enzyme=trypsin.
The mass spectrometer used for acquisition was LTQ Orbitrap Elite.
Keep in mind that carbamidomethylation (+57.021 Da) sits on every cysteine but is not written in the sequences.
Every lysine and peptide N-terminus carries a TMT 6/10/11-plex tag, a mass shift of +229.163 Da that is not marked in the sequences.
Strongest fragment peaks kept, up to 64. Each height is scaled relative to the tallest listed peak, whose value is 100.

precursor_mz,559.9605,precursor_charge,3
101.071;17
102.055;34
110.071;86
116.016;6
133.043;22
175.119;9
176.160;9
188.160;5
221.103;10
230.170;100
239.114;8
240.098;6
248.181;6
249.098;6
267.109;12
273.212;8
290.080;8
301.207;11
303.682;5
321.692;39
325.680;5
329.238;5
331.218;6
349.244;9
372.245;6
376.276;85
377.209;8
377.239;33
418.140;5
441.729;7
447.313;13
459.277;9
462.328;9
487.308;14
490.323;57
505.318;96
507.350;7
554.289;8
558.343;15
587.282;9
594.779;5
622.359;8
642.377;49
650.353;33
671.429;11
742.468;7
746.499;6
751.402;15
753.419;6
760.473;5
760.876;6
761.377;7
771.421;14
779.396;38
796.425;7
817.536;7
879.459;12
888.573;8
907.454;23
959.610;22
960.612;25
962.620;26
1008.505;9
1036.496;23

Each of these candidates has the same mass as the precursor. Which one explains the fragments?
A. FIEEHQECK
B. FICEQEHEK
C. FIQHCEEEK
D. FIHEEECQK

Select B (FICEQEHEK).

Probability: 99%
Interpreted peaks: immonium Q (101.071); immonium E (102.055); immonium H (110.071); immonium C(cam) (133.043); whole tag (230.170); internal EH-CO (239.114); internal EH-H2O (249.098); internal EH (267.109); internal CE (290.080); y3++ (321.692); a1 (349.244); y1 (376.276); y4-H2O++ (377.209); b1 (377.239); internal CEQ (418.140); y5-NH3++ (441.729); a2 (462.328); y2-H2O (487.308); b2 (490.323); y2 (505.318); precursor-NH3+++ (554.289); b7++ (587.282); y7++ (594.779); a3 (622.359); y3 (642.377); b3 (650.353); a4 (751.402); y4 (771.421); b4 (779.396); a5 (879.459); b5 (907.454); a6 (1008.505); b6 (1036.496)